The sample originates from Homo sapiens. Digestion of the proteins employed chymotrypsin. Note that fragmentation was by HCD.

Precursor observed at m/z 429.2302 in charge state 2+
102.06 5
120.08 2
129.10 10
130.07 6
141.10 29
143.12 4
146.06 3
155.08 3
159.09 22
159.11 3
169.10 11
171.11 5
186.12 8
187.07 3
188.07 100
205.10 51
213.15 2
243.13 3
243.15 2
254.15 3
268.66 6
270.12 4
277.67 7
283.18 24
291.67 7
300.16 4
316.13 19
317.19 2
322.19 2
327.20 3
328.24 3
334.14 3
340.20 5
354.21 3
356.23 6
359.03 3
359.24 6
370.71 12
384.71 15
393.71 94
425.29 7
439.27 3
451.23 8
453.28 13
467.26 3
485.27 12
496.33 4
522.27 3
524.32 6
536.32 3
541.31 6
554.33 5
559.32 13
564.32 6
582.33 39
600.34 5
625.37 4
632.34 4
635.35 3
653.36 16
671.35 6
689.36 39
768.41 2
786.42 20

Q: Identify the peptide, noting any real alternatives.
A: APGKGLEW [confident]

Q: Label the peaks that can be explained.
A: 102.06: immonium E | 141.10: a2+ | 143.12: internal GL-CO | 155.08: internal PG | 159.09: immonium W | 169.10: b2+ | 171.11: internal GL | 186.12: internal GK | 205.10: y1+ | 243.13: internal LE | 243.15: internal GKG | 254.15: b6-NH3++ | 283.18: internal PGK | 300.16: internal GLE | 316.13: y2-H2O+ | 334.14: y2+ | 340.20: internal PGKG | 354.21: b4+ | 356.23: internal GKGL | 384.71: y7-H2O++ | 393.71: y7++ | 453.28: internal PGKGL | 496.33: a6+ | 524.32: b6+ | 582.33: internal PGKGLE | 625.37: a7+ | 632.34: y5+ | 635.35: b7-H2O+ | 653.36: b7+ | 671.35: y6-H2O+ | 689.36: y6+ | 768.41: y7-H2O+ | 786.42: y7+

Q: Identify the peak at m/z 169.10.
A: Identity of m/z 169.10: b2+ - the first 2 residues (AP), charge 1+.